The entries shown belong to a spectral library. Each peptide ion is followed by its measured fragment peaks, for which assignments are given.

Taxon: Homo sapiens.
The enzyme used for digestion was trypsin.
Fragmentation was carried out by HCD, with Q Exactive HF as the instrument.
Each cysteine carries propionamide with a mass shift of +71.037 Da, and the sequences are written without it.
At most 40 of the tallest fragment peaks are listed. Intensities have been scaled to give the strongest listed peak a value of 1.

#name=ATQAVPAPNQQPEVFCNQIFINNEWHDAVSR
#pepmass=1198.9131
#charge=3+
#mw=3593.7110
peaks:
262.1503|0.09 <y2+>
283.1395|0.23 <b3-H2O+>
285.1169|0.10
299.1706|0.07 <int(QAV)>
301.1498|0.42 <b3+>
340.1597|0.11 <int(PNQ)>
344.1912|0.07 <y3-NH3+>
354.1761|0.08 <b4-H2O+>
372.1859|0.94 <b4+>
426.2311|0.09
432.2555|0.25 <y4+>
443.2602|0.12 <a5+>
453.2446|0.17 <b5-H2O+>
454.2328|0.10 <b5-NH3+>
468.2182|0.19 <int(PNQQ)>
471.2546|0.29 <b5+>
547.2832|0.11 <y5+>
619.2794|0.09
636.3083|0.20 <int(PAPNQQ)>
684.3393|0.12 <y6+>
870.4182|0.15 <y7+>
961.4723|0.07 <b10-NH3+>
986.4720|0.09
1113.5048|0.10 <y9+>
1227.5436|0.26 <y10+>
1245.0856|0.13 <y20++>
1245.5820|0.24 <y20++ iso1>
1340.6338|0.14 <y11+>
1470.2019|0.08
1470.6813|0.16 <y12-NH3+>
1471.1440|0.07
1478.6877|0.25 <y24++>
1487.6963|0.27 <y12+>
1514.7139|0.07
1554.2233|0.16 <y26-NH3++>
1562.7351|0.45 <y26++>
1563.2328|1.00 <y26++ iso1>
1600.7604|0.08
2164.0154|0.09 <y17+>
2489.1409|0.16 <y20+>
END
Reliability: very high